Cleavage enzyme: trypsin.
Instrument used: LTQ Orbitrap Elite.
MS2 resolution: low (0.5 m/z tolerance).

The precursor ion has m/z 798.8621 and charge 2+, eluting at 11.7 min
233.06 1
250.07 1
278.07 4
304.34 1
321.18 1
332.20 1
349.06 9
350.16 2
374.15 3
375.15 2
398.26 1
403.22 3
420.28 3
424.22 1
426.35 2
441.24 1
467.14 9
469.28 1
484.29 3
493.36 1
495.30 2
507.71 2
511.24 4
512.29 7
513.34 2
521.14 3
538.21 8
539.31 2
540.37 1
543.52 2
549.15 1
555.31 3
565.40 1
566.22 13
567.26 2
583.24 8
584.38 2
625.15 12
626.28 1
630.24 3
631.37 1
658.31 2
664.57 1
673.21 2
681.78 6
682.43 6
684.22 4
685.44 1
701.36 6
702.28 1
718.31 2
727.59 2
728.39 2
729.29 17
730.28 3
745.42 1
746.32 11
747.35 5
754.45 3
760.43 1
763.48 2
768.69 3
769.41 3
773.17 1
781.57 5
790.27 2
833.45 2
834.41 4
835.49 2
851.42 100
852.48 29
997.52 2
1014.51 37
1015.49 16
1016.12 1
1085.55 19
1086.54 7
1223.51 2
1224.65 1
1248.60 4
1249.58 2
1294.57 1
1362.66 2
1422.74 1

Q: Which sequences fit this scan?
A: AYNYAYPENHAQR
Est. probability: 99%

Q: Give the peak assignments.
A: 374.15 y3 +AQR, 511.24 y4 +H, 851.42 y7 +PEN, 426.35 y7^2+, 1014.51 y8 +Y, 507.71 y8^2+, 1085.55 y9 +A, 1248.60 y10 +Y, 681.78 y11^2+ +N, 763.48 y12^2+ +Y, 349.06 b3 +AYN, 512.29 b4 +Y, 583.24 b5 +A, 746.32 b6 +Y, 1294.57 b11, 834.41 y7-NH3, 997.52 y8-NH3, 495.30 b4-NH3, 566.22 b5-NH3, 728.39 b6-H2O, 729.29 b6-NH3, 484.29 a4, 555.31 a5, 718.31 a6, 625.15 y5 or y10^2+, 350.16 b3 isotope, 513.34 b4 isotope, 567.26 b5-NH3 isotope, 584.38 b5 isotope, 730.28 b6-NH3 isotope, 747.35 b6 isotope, 835.49 y7-NH3 isotope, 852.48 y7 isotope, 1015.49 y8 isotope, 1249.58 y10 isotope

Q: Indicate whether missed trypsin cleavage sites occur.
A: None.

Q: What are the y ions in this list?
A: y3, y4, y7, y8, y9, y10, y11 and y12.

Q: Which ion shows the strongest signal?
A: The ion y7 gives the peak at m/z 851.42; it corresponds to the last 7 residues (PENHAQR), charge 1+.